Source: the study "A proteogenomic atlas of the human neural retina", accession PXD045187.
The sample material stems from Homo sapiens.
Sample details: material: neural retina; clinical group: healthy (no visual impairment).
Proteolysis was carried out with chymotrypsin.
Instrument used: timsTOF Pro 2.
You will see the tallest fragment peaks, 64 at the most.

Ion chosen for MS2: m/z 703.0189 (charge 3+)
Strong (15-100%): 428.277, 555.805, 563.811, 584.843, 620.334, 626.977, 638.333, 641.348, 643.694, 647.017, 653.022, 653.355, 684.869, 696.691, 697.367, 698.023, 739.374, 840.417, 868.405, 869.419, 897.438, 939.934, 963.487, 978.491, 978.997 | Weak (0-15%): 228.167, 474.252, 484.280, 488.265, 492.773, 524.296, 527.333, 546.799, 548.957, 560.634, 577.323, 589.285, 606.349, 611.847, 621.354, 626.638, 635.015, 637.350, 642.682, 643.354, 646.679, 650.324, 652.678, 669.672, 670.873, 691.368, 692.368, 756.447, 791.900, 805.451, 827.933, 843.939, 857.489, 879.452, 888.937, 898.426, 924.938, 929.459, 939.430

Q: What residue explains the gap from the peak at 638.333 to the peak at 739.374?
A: The gap equals 101.041 and corresponds to threonine (T), which has a residue mass of 101.048.

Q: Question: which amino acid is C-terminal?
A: It is tyrosine (Y).

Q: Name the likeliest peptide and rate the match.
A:
1. LSINPQKDETLETEKAQY: high, 99%

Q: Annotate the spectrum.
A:
  563.811 b10(2+)
  611.847 b11-17(2+)
  620.334 b11(2+)
  638.333 y5
  653.355 b6
  684.869 b12(2+)
  697.367 precursor-17(3+)
  739.374 y6
  791.900 y13(2+)
  840.417 y14(2+)
  868.405 y7
  869.419 y7+i
  879.452 b8-17
  888.937 y15-17(2+)
  897.438 y15(2+)
  963.487 b17(2+)

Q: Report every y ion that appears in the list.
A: y5, y6, y7, y13, y14 and y15.

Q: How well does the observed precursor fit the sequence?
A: Error -6.3 ppm vs. calculated m/z 703.0233.